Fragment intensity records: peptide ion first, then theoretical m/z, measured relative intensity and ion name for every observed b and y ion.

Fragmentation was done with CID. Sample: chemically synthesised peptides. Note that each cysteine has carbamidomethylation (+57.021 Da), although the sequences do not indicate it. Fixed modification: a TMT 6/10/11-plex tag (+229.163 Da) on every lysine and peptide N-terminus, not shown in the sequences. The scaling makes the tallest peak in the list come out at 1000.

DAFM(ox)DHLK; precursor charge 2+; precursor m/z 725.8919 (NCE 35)
1106.5865  110 "y7" | 1075.5081  90 "b7" | 1035.5494  30 "y6" | 962.4240  80 "b6" | 888.4811  40 "y5"
825.3651  560 "b5" | 741.4457  60 "y4" | 710.3381  40 "b4" | 626.4187  1000 "y3" | 563.3027  100 "b3"
553.7969  100 "y7++" | 489.3598  160 "y2" | 416.2343  70 "b2" | 376.2757  260 "y1" | 345.1971  170 "b1"

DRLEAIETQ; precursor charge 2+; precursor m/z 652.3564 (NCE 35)
1157.6364  70 "b8" | 1056.5887  290 "b7" | 959.5156  150 "y8" | 927.5461  260 "b6" | 814.4620  150 "b5"
743.4249  130 "b4" | 690.3304  10 "y6" | 614.3823  40 "b3" | 579.3218  630 "b8++" | 561.2878  30 "y5"
528.7980  1000 "b7++" | 501.2982  60 "b2" | 464.2767  330 "b6++" | 407.7346  190 "b5++" | 377.1667  10 "y3"
372.2161  250 "b4++" | 345.1971  190 "b1" | 248.1241  50 "y2"

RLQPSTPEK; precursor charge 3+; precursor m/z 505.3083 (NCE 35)
1138.6418  10 "b8" | 912.5464  120 "b6" | 887.5035  60 "y6" | 811.4988  40 "b5" | 790.4508  20 "y5"
703.4188  130 "y4" | 627.4139  120 "b3" | 602.3711  1000 "y3" | 569.8245  180 "b8++" | 505.3032  10 "b7++"
456.7769  610 "b6++" | 444.2554  140 "y6++" | 406.2530  210 "b5++" | 386.2713  90 "b1" | 376.2757  480 "y1"
362.7370  60 "b4++" | 352.2130  60 "y4++" | 314.2106  110 "b3++" | 301.6892  470 "y3++" | 250.1813  20 "b2++"
193.6393  30 "b1++" | 188.6415  10 "y1++"

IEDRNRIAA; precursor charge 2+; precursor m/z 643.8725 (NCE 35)
944.4908  20 "y8" | 857.4678  30 "b5" | 815.4482  130 "y7" | 743.4249  60 "b4" | 700.4213  590 "y6"
599.3487  1000 "b8++" | 587.3238  890 "b3" | 563.8301  100 "b7++" | 544.3202  90 "y5" | 507.2881  290 "b6++"
472.2969  250 "b2" | 430.2773  60 "y4" | 429.2375  30 "b5++" | 408.2278  40 "y7++" | 372.2161  10 "b4++"
350.7143  50 "y6++" | 343.2543  70 "b1"

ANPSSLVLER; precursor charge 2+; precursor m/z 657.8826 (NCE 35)
1140.6462  590 "b9" | 1014.5579  560 "y9" | 1011.6036  300 "b8" | 900.5149  1000 "y8" | 898.5195  670 "b7"
803.4622  80 "y7" | 799.4511  540 "b6" | 716.4301  90 "y6" | 686.3671  200 "b5" | 629.3981  60 "y5"
599.3350  90 "b4" | 516.3140  70 "y4" | 512.3030  40 "b3" | 450.7611  20 "y8++" | 417.2456  90 "y3"
415.2502  720 "b2" | 304.1616  30 "y2" | 301.2073  390 "b1"

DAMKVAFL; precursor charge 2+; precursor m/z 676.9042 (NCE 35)
1074.6382  20 "b6" | 1008.6113  130 "y7" | 1003.6011  20 "b5" | 937.5742  50 "y6" | 904.5327  10 "b4"
806.5338  50 "y5" | 611.3569  790 "b7++" | 547.2748  40 "b3" | 537.8228  1000 "b6++" | 502.3042  350 "b5++"
452.7700  200 "b4++" | 449.2758  120 "y4" | 416.2343  40 "b2" | 345.1971  100 "b1"

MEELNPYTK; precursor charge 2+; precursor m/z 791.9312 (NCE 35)
1222.6517  140 "y8" | 1207.5867  70 "b8" | 1106.5389  100 "b7" | 1093.6091  180 "y7" | 964.5665  260 "y6"
943.4756  50 "b6" | 851.4824  390 "y5" | 846.4229  890 "b5" | 737.4395  1000 "y4" | 732.3799  340 "b4"
640.3867  80 "y3" | 619.2959  490 "b3" | 490.2533  230 "b2" | 477.3234  190 "y2" | 376.2757  150 "y1"
361.2107  100 "b1"